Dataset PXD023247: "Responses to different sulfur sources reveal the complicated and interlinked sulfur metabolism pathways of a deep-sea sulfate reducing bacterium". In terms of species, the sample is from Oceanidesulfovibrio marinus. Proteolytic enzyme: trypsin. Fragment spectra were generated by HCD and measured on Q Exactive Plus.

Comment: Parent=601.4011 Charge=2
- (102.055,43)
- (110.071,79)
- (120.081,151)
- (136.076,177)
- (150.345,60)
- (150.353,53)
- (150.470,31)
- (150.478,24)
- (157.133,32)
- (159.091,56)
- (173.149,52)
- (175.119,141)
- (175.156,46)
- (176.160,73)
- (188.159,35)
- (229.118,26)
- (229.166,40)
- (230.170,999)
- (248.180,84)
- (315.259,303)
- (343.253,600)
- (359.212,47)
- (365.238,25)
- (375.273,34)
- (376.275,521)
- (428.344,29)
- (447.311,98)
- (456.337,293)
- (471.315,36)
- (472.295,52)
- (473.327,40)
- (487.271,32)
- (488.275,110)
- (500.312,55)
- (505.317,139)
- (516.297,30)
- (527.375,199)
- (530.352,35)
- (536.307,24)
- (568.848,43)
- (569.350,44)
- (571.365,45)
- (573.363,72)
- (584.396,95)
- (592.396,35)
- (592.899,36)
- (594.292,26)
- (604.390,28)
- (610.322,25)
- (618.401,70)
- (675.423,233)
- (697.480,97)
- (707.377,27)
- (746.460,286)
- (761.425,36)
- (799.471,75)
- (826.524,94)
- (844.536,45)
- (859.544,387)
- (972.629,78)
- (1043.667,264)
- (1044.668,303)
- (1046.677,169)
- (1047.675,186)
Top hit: [+229.1629]-LLAGLEK[+229.1629], 80% or [+229.1629]-ILAGLEK[+229.1629], 20%
Annotation (first sequence):
mz,ion
102.055,immonium E
230.170,intact tag
315.259,a1
343.253,b1
376.275,y1
428.344,a2
456.337,b2
505.317,y2
527.375,b3
584.396,b4
592.396,precursor-H2O 2+
592.899,precursor-H2O 2+ isotope
618.401,y3
675.423,y4
697.480,b5
746.460,y5
826.524,b6
859.544,y6